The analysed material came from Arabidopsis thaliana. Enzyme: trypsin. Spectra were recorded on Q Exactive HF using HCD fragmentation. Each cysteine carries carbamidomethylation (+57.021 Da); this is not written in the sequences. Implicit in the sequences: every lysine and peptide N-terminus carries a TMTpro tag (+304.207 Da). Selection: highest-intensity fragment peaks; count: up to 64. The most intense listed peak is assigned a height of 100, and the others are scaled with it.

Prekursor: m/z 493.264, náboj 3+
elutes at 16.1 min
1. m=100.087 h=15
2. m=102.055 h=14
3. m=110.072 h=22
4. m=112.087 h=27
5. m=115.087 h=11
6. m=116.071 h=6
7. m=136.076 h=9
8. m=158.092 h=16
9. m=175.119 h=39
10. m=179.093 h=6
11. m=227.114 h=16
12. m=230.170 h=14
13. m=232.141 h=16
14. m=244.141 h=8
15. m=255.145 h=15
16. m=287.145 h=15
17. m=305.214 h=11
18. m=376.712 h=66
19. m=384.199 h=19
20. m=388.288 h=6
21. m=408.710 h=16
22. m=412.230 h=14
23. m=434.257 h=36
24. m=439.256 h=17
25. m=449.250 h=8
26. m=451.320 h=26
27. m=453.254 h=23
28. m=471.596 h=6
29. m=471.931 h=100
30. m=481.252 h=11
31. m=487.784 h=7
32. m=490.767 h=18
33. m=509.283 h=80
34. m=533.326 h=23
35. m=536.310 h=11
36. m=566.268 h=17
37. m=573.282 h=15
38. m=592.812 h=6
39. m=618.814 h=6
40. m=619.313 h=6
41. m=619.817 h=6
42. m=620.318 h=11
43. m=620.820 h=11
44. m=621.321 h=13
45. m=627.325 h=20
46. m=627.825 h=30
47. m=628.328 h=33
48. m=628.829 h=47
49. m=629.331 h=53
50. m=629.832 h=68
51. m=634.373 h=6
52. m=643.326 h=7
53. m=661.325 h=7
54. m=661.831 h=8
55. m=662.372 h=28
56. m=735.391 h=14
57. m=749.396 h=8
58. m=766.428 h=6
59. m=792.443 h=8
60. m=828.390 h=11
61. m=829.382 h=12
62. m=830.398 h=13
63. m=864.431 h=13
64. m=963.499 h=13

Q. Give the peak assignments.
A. immonium E 102.055 | immonium R-NH3 112.087 | y1-NH3 158.092 | y1 175.119 | y2 232.141 | y5-CH4SO^2 255.145 | y5^2 287.145 | whole tag 305.214 | y7-CH4SO^2 376.712 | y7^2 408.710 | y4-CH4SO 412.230 | b1 434.257 | b5^2 453.254 | p-CH4SO^3 471.931 | y5-CH4SO 509.283 | b2 533.326 | y5 573.282 | a3 634.373 | b9-H2O^2 643.326 | b3 662.372 | b4 749.396

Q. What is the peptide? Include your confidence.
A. {"EVESRPPM(+15.99)GR": 0.99}

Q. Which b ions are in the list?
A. b1, b2, b3, b4 and b5.

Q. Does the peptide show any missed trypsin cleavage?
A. None were missed.

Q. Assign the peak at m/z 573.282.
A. The peak at m/z 573.282 comes from y5, that is, the last 5 residues (PPMGR), charge 1+.